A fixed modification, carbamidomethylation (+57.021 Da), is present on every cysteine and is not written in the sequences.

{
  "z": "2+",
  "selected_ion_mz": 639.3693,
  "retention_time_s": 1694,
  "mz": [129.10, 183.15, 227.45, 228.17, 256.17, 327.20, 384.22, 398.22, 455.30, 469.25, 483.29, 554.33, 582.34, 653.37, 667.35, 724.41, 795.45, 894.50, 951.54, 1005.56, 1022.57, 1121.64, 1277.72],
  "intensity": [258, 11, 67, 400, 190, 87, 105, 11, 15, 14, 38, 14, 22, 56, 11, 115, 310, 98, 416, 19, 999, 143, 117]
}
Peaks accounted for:
m/z 653.37: y_5
m/z 724.41: y_6
m/z 951.54: y_9
m/z 327.20: b_3
m/z 384.22: b_4
m/z 554.33: b_6
m/z 1277.72: prec
Call: LNVGGLAHEVLR (0.90)
Modified residues: none
Formula: C56H96N18O16
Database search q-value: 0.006
Source protein: Potassium voltage gated channel Shab-related subfamily member 1 (Kcnb1, B0LAE2)
Organism: Mus musculus
Precursor neutral mass: 1276.724 Da
Order not shown by the fragments: L1-V3, G5-L6, H8-R12

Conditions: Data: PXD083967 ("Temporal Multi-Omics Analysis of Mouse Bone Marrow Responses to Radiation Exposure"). Sample origin: Mus musculus. The sample: strain: C57BL/6; material: bone marrow; method: proteomics LC-MS/MS, Orbitrap Exploris 240. The digestion used trypsin.